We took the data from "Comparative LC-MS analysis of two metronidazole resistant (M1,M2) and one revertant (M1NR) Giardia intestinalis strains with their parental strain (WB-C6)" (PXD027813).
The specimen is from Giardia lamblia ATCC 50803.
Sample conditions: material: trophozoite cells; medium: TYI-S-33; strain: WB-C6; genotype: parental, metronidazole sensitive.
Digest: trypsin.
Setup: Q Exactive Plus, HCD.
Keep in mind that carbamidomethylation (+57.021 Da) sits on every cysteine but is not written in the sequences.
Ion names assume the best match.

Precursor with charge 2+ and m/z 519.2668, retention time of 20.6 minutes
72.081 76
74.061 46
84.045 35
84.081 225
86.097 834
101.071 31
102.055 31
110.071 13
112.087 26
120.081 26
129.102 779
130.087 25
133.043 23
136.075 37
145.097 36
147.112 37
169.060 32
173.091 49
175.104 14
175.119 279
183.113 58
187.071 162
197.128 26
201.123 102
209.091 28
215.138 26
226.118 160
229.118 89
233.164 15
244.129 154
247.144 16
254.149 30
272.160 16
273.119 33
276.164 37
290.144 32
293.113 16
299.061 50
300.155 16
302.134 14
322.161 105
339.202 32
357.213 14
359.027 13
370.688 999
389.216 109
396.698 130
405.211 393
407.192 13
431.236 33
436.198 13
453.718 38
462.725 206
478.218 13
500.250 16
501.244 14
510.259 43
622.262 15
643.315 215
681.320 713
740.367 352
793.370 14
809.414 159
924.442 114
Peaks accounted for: 72.081 = imm V, 84.045 = imm E-H2O, 84.081 = imm K-NH3, 86.097 = imm L/I, 102.055 = imm E, 112.087 = imm R-NH3, 136.075 = imm Y, 175.119 = y1, 201.123 = a2, 229.118 = b2, 244.129 = internal DK, 273.119 = y2-NH3, 290.144 = y2, 293.113 = internal YE, 339.202 = b3-H2O, 357.213 = b3, 389.216 = y3, 396.698 = y6-NH3(2+), 405.211 = y6(2+), 407.192 = internal DKY, 453.718 = y7-H2O(2+), 462.725 = y7(2+), 500.250 = y4-H2O, 510.259 = parent-H2O(2+), 681.320 = y5, 809.414 = y6, 924.442 = y7
Call: LDKYEVDR - 99%
Modifications: none | Elemental formula: C45H72N12O16 | Calculated mass: 1036.5189 Da | Backbone bonds with an ion: 6 of 7 | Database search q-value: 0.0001 | Protein match: Ankyrin repeat protein 1 (GL50803_0027925, A8B440) | Protein positions: 267-274